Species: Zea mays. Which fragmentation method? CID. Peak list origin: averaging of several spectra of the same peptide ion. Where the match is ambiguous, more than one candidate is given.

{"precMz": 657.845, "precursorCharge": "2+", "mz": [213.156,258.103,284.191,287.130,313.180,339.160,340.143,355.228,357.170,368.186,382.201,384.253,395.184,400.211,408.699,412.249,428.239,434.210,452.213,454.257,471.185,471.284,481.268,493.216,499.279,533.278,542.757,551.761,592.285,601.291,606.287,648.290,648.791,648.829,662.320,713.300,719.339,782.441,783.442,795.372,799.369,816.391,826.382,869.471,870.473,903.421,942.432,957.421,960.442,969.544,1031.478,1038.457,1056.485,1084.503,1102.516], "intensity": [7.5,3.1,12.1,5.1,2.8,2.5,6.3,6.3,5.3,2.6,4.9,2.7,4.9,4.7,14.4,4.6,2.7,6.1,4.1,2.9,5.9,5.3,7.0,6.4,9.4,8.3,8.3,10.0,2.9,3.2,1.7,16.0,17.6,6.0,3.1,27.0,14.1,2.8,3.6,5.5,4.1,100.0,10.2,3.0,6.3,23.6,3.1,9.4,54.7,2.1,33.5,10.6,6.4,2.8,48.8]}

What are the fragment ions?
b2+ = 213.156, b3+ = 284.191, internal AAGS = 287.130, b4+ = 355.228, a5+ = 384.253, y7++ = 408.699, b5+ = 412.249, y3+ = 434.210, y8++ = 452.213, a6+ = 471.284, b6-H2O+ = 481.268, b6+ = 499.279, y4+ = 533.278, y11-H2O++ = 542.757, y11++ = 551.761, y12-H2O++ = 592.285, y12++ = 601.291, prec-H2O++ = 648.829, y5+ = 662.320, y6+ = 719.339, y7-NH3+ = 799.369, y7+ = 816.391, y8+ = 903.421, y9-H2O+ = 942.432, y9+ = 960.442, y10+ = 1031.478, y11-H2O+ = 1084.503, y11+ = 1102.516

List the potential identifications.
LVAAGSPGEVC[Carbamidomethyl]VR (confidence 0.99)

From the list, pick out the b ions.
b2, b3, b4, b5 and b6.